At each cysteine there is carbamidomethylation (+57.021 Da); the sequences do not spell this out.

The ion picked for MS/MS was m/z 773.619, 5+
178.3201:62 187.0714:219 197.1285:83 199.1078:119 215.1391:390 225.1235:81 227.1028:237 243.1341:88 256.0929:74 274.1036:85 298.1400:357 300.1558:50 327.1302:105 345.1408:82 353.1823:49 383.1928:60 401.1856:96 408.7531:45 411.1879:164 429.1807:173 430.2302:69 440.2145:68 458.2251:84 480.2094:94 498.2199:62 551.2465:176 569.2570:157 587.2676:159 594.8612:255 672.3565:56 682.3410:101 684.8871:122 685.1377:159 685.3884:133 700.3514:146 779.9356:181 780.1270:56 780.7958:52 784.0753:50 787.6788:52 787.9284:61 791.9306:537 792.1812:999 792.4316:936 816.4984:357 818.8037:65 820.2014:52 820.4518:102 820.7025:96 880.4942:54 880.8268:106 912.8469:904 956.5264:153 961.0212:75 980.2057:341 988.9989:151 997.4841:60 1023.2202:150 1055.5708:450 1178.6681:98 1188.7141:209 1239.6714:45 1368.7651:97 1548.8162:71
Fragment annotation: y7 at 816.4984, y7²⁺ at 408.7531, y10 at 1188.7141, y10²⁺ at 594.8612, y14²⁺ at 779.9356, y21³⁺ at 780.1270, y23³⁺ at 880.4942, y24²⁺ at 1368.7651, y24³⁺ at 912.8469, y25³⁺ at 956.5264, y26³⁺ at 980.2057, y27³⁺ at 1023.2202, y28³⁺ at 1055.5708, b2 at 243.1341, b3 at 300.1558, b6 at 587.2676, b7 at 700.3514, b10 at 997.4841, b2-H2O at 225.1235, b4-H2O at 411.1879, b5-H2O at 498.2199, b6-H2O at 569.2570, b7-H2O at 682.3410, a2 at 215.1391, a7 at 672.3565, int GE at 187.0714, int PE-CO at 199.1078, int PE at 227.1028, int GES-H2O at 256.0929, int GES at 274.1036, int PEA at 298.1400, int GESA at 345.1408, int PEAM at 429.1807, y23³⁺ 13C at 880.8268
Best match: EIGESALPEAMPWDTIRPAIKPASDPFKPFLAQLK
Confidence in the match: high, 90%
Modified residues: none; Elemental formula: C179H279N43O50S; Intensity explained: 56%; Measured neutral mass: 3863.059 Da

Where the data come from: Sample conditions: organism: Homo sapiens; method: Orbitrap Fusion Lumos, trypsin digest, EThcD. The protease here was trypsin. Fragmentation used: HCD.